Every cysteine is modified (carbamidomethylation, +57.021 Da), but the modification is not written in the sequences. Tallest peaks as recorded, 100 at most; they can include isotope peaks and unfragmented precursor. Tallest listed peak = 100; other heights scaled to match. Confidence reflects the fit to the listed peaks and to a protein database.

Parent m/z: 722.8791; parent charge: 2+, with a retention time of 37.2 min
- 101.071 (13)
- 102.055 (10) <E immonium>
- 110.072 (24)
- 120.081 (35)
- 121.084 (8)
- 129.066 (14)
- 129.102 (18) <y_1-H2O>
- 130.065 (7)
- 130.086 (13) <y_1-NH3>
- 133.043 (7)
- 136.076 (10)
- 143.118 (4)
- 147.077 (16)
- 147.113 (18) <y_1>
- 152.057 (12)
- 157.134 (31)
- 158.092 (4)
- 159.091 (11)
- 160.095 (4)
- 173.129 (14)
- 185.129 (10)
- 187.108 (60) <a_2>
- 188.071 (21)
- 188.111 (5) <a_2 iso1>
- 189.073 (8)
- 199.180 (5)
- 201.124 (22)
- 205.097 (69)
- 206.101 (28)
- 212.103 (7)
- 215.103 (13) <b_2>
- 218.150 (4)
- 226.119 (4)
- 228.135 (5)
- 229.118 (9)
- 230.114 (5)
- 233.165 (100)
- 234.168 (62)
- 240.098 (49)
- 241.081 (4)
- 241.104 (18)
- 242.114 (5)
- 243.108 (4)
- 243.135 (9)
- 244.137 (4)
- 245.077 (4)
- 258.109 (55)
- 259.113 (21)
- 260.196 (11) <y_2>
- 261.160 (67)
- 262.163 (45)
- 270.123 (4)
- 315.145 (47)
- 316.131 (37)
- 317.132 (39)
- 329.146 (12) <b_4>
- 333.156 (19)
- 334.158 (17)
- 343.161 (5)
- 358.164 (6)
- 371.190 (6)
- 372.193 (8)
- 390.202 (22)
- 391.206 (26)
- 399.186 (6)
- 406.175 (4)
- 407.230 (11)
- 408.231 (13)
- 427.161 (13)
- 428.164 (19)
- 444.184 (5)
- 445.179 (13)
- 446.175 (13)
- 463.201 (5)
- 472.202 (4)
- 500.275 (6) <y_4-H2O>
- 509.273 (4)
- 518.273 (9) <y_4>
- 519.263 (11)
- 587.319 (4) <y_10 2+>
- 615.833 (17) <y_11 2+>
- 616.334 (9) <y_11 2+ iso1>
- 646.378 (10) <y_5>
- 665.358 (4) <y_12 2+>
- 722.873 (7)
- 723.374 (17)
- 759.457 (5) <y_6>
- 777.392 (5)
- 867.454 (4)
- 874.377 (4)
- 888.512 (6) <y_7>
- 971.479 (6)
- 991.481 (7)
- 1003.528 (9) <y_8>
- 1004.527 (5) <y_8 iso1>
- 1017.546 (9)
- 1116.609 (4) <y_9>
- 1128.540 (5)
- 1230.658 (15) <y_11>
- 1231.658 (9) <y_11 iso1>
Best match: DVGGLDEIKEELK
Conf.: 99%
Alternatives: none
PTMs: none | Precursor mass error: -1.4 ppm | Matched intensity: 17% | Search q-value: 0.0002 | Organism: Saccharomyces cerevisiae | Peptide ends: one end was not made by the enzyme | Residues the ladder does not order: none

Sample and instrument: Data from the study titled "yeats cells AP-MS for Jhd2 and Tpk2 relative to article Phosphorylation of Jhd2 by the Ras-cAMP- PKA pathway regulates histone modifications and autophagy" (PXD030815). Biological source: Saccharomyces cerevisiae. The sample: material: affinity-purified protein complexes from cell lysate; medium: YPD rich medium; time: grown to OD600 1.0; extract: anti-FLAG or IgG bead affinity purification, on-bead trypsin digest. Digestion of the proteins employed trypsin. Data were collected with HCD fragmentation on Q Exactive HF.